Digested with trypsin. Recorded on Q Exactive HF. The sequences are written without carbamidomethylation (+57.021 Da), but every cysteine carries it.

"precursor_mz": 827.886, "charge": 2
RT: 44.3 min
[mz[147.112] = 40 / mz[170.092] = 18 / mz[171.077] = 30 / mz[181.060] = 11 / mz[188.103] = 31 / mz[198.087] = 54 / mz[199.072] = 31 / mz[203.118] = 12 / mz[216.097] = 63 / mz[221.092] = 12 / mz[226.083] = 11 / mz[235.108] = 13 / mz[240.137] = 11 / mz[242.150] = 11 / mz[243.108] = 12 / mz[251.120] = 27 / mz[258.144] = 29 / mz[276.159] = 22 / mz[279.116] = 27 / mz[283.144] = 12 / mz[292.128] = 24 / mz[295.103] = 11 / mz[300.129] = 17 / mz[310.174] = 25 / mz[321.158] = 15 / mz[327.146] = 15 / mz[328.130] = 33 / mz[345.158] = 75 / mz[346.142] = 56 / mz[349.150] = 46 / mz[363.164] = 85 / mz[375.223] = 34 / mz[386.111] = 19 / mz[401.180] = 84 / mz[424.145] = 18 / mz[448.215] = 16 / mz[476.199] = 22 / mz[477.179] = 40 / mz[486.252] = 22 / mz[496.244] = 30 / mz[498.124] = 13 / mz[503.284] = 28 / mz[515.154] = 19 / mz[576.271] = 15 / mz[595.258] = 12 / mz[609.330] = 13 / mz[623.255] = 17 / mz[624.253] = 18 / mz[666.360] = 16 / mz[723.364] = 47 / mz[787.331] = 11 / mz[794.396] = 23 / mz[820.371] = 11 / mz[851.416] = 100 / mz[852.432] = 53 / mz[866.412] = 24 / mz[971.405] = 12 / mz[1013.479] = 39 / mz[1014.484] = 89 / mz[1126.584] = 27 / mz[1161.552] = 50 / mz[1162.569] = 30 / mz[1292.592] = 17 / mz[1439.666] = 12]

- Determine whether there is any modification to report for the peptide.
  Negative.

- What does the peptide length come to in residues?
  14 amino acid residues.

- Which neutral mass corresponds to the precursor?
  Result 1653.757 Da; calc: (m/z − 1.00728) × 2.

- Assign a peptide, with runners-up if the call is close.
  QSFMFYGAGYQVEK
How sure: near certain, 99%
Also possible: none

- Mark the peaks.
  147.112: y1, 276.159: y2, 375.223: y3, 503.284: y4, 723.364: y6, 794.396: y7, 851.416: y8, 1014.484: y9, 1161.552: y10, 1292.592: y11, 1439.666: y12, 216.097: b2, 363.164: b3, 258.144: y2-H2O, 486.252: y4-NH3, 198.087: b2-H2O, 199.072: b2-NH3, 345.158: b3-H2O, 346.142: b3-NH3, 476.199: b4-H2O, 477.179: b4-NH3, 623.255: b5-H2O, 624.253: b5-NH3, 971.405: b9-H2O, 188.103: a2, 221.092: internal YG, 235.108: internal SF, 251.120: internal FM-CO, 279.116: internal FM, 292.128: internal YQ, 349.150: internal GYQ, 448.215: internal GYQV

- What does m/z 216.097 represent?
  The annotation at m/z 216.097 is b2, which stands for the first 2 residues (QS), charge 1+.

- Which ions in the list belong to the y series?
  y1, y2, y3, y4, y6, y7, y8, y9, y10, y11 and y12.

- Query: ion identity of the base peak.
  m/z 851.416 represents y8, namely the last 8 residues (GAGYQVEK), charge 1+.